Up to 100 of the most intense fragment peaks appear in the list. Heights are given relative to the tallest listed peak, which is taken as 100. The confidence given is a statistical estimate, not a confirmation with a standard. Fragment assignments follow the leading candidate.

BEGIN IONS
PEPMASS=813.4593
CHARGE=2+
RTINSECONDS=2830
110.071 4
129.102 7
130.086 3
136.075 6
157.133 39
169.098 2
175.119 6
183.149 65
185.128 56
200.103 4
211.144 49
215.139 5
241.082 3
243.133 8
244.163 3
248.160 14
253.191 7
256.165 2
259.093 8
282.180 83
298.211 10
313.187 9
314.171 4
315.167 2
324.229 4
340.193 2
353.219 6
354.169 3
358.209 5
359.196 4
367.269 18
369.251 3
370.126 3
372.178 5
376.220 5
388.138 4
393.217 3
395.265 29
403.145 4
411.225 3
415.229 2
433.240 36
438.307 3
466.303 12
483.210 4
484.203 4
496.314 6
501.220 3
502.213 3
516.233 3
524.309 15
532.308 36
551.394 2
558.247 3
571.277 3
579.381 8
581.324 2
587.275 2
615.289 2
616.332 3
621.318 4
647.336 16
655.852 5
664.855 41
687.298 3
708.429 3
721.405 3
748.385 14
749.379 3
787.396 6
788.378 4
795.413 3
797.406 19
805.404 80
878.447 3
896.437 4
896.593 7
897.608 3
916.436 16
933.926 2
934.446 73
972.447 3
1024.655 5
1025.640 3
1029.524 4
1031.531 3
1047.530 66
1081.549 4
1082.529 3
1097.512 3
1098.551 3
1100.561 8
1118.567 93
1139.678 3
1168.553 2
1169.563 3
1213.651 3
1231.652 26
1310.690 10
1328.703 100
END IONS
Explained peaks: {"248.160": "y2", "376.220": "y3", "433.240": "y4", "532.308": "y5", "647.336": "y6", "748.385": "y7", "805.404": "y8", "934.446": "y9", "1047.530": "y10", "1118.567": "y11", "1231.652": "y12", "616.332": "y12++", "1328.703": "y13", "664.855": "y13++", "185.128": "b2", "298.211": "b3", "395.265": "b4", "579.381": "b6", "129.102": "y1-H2O", "130.086": "y1-NH3", "358.209": "y3-H2O", "359.196": "y3-NH3", "415.229": "y4-H2O", "787.396": "y8-H2O", "788.378": "y8-NH3", "916.436": "y9-H2O", "1029.524": "y10-H2O", "1100.561": "y11-H2O", "1213.651": "y12-H2O", "1310.690": "y13-H2O", "655.852": "y13-H2O++", "157.133": "a2", "367.269": "a4", "551.394": "a6", "183.149": "internal-LP-CO", "211.144": "internal-LP", "215.139": "internal-LE-CO", "243.133": "internal-LE", "282.180": "internal-PLA", "314.171": "internal-ALE", "324.229": "internal-LLP", "403.145": "internal-EGTD", "524.309": "internal-PLALE"}
Likeliest peptide: ALLPLALEGTDVGQTK
Posterior probability: 0.50
Close rivals: ALIPLALEGTDVGQTK (0.50)

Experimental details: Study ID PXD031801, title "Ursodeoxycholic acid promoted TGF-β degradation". Taxon: Mus musculus. Proteolytic enzyme: trypsin. The instrument in this experiment was Orbitrap Fusion Lumos; ions were fragmented by HCD.